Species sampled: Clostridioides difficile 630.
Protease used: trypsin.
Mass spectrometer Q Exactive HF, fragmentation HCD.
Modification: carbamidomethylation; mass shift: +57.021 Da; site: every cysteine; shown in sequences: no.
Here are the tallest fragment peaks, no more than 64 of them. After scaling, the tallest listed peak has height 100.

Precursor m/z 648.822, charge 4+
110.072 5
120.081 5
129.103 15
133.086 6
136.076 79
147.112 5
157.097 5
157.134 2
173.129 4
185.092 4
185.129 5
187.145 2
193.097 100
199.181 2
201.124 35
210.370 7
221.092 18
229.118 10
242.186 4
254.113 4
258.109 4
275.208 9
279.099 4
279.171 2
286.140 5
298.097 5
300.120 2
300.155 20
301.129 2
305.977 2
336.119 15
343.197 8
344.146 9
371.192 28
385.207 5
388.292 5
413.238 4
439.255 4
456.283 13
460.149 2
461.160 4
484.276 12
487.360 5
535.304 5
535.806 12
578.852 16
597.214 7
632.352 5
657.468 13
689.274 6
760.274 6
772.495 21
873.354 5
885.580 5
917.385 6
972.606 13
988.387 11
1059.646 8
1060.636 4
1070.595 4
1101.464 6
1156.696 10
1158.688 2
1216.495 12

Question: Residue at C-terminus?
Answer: Residue: lysine (K).

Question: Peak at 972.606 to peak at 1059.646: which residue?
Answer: Peak-to-peak difference 87.040; matches serine (S), residue mass 87.032.

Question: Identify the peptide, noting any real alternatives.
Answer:
1. GYDIDLYHCPSDPSSLDGLVIKK (confidence 0.99)

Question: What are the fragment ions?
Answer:
110.07	H immonium
129.10	y1-H2O
136.08	Y immonium
147.11	y1
157.10	int. PS-CO
173.13	int. SL-CO
185.09	int. PS
193.10	a2
201.12	int. SL
221.09	b2
229.12	int. DI
242.19	int. IK
275.21	y2
279.10	int. YD
286.14	int. LDG
298.10	int. HC
300.12	int. PSD
301.13	int. YH
336.12	b3
344.15	int. DID
385.21	int. PSSL
388.29	y3
460.15	int. CPSD
461.16	int. YHC
487.36	y4
578.85	y11++
657.47	y6
772.50	y7
885.58	y8
972.61	y9
1059.65	y10
1156.70	y11

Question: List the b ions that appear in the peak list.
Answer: b2 and b3.

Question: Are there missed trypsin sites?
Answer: Cleavage was missed after K22, for a total of 1.

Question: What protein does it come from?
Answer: ATP/GTP-binding protein (CD630_32980, Q180E2), residues 59 to 81.

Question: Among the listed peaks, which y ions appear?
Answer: y1, y2, y3, y4, y6, y7, y8, y9, y10 and y11.